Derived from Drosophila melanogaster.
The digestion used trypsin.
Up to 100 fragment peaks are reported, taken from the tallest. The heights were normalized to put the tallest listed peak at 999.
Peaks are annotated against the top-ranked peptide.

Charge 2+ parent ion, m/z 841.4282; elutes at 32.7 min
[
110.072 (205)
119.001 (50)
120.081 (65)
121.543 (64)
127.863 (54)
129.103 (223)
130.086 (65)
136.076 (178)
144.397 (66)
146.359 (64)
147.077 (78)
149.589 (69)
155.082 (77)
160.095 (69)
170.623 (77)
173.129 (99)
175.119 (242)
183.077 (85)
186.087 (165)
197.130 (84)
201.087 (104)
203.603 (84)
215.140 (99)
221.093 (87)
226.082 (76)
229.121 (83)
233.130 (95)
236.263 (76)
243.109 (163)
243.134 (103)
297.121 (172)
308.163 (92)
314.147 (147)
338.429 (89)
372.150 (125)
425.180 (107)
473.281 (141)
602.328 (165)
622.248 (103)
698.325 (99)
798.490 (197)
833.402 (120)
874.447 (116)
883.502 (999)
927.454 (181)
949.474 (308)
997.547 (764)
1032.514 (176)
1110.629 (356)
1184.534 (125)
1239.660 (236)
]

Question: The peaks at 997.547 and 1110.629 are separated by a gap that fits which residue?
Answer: Measured gap 113.082 versus residue mass 113.084: a match to leucine or isoleucine (L/I).

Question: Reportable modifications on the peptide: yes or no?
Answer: No modification to report.

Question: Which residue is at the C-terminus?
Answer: Arginine [R].

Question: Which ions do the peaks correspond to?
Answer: y1 (175.119) | y4 (473.281) | y5 (602.328) | y8 (883.502) | y9 (997.547) | y10 (1110.629) | b2 (201.087) | b2-18 (183.077) | b3-18 (297.121) | b4-18 (425.180) | internal AN (186.087) | internal EI-28 (215.140) | internal NQ (243.109) | internal EI (243.134) | internal ANQ (314.147) | internal NQE (372.150)

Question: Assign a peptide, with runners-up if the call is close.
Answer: EANQEINPALENLAR - 99%

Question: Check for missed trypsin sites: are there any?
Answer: Zero missed sites.

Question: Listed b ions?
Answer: b2.

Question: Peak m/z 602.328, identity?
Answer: Ion y5 is the peak at m/z 602.328: the last 5 residues (ENLAR), charge 1+.

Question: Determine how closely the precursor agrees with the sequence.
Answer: Expected m/z 841.4288; deviation -0.8 ppm.